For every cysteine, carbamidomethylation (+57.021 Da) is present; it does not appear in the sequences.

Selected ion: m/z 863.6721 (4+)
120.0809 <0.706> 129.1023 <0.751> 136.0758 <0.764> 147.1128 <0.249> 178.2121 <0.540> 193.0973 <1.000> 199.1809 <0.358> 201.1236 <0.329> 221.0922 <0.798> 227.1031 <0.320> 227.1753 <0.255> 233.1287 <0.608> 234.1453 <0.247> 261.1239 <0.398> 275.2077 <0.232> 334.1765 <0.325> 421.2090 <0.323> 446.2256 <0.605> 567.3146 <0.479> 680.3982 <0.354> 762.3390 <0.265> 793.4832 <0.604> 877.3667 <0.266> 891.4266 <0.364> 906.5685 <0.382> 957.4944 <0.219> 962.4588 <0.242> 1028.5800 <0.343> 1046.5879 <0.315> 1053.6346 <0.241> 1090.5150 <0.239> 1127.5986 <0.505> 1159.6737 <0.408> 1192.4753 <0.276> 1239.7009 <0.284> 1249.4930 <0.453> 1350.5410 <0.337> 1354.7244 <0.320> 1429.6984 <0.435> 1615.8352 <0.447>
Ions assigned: no ion series assigned
Proposed peptide: not identified
Measured neutral mass: 3450.659 Da

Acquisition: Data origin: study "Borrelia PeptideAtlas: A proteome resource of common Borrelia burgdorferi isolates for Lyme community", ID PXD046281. Material from Borreliella burgdorferi was analysed. Sample details: run type: fraction series; strain: B31-5A4; extract: total proteome, high pH reversed-phase fractionation; fraction: fraction 10.